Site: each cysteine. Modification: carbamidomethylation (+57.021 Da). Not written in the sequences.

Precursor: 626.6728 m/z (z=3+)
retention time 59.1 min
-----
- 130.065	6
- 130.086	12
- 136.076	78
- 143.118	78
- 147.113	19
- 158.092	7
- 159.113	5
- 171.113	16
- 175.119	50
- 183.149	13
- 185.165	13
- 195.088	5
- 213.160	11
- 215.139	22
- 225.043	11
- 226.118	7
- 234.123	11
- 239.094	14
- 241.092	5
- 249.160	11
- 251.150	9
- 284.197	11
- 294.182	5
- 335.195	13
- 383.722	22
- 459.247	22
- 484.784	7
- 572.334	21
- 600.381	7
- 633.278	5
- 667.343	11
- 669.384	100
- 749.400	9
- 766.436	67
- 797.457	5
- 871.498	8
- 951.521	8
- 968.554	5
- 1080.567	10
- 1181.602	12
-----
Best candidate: GILYLHTEANPPIFHR
Confidence: 0.99
Modifications: none; Chemical formula: C88H132N24O22; Theoretical neutral mass: 1876.9948 Da; Precursor mass error: +0.9 ppm; Bond coverage: 10 of 15; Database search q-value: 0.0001; Species: Arabidopsis thaliana; Measured neutral mass: 1876.997 Da
Labelled peaks: 669.384 y5 | 143.118 a2 | 136.076 imm. Y | 766.436 y6 | 175.119 y1 | 383.722 y6 2+ | 459.247 y3 | 572.334 y4 | 171.113 b2 | 335.195 y5 2+ | 1181.602 y10 | 284.197 b3 | 1080.567 y9 | 251.150 LH internal | 951.521 y8 | 158.092 y1-NH3

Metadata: Species: Arabidopsis thaliana. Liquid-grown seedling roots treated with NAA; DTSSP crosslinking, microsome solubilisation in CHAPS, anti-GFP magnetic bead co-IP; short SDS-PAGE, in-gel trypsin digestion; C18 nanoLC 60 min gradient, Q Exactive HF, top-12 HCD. Recorded for this sample: strain: Col-0; material: roots; treatment: naphthyl acetic acid; dose: 5 µM; time: 3 days after treatment (17 days growth); medium: 0.3x Murashige and Skoog, 1% sucrose, liquid; extract: anti-GFP co-immunoprecipitation of crosslinked microsomes. Cleavage enzyme: trypsin.